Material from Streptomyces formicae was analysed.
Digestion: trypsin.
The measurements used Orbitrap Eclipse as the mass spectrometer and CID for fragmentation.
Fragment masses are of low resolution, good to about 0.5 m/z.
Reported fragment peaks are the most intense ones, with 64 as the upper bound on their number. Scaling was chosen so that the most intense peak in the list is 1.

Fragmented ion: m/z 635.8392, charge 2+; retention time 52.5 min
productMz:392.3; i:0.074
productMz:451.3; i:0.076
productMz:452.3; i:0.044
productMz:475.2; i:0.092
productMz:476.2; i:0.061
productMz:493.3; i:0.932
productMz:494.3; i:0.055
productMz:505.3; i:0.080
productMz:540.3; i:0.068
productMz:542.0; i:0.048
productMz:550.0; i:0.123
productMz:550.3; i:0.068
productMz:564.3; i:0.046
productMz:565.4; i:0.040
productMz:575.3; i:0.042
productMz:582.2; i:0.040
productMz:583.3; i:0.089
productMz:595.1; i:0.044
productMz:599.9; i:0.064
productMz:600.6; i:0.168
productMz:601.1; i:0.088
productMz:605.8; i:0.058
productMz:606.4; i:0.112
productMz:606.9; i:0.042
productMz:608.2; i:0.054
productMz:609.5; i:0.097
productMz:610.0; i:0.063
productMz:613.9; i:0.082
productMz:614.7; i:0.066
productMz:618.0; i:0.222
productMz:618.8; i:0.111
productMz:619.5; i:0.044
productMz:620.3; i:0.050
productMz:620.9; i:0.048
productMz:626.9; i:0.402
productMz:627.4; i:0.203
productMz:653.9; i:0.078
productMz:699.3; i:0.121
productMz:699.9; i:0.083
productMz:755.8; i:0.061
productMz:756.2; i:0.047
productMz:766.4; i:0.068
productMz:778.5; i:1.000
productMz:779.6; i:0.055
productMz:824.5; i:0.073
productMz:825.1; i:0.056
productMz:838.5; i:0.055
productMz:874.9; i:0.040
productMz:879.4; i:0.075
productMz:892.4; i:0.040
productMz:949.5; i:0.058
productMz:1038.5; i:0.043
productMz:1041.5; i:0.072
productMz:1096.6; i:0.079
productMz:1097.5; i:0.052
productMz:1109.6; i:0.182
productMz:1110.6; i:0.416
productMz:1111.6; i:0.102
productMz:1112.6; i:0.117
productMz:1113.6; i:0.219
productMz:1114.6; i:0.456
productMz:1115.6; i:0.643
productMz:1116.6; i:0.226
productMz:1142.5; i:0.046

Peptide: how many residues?
Length: 9 residues.

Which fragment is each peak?
392.3 = b(1) | 493.3 = y(4) | 494.3 = y(4) M+1 | 505.3 = b(2) | 606.4 = b(3) | 608.2 = y(5) | 626.9 = prec-H2O²⁺ | 766.4 = y(7) | 778.5 = b(5) | 779.6 = b(5) M+1 | 879.4 = y(8) | 892.4 = b(6) | 949.5 = b(7) | 1096.6 = b(8) | 1097.5 = b(8) M+1

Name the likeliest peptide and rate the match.
[TMTpro]-SITGDNGFR (0.99)

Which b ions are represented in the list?
b1, b2, b3, b5, b6, b7 and b8.

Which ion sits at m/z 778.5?
The signal at m/z 778.5 corresponds to b(5), namely the first 5 residues (SITGD), charge 1+.

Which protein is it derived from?
Beta-galactosidase (KY5_7374, A0A291QLF4), residues 112 to 120.

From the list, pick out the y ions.
y4, y5, y7 and y8.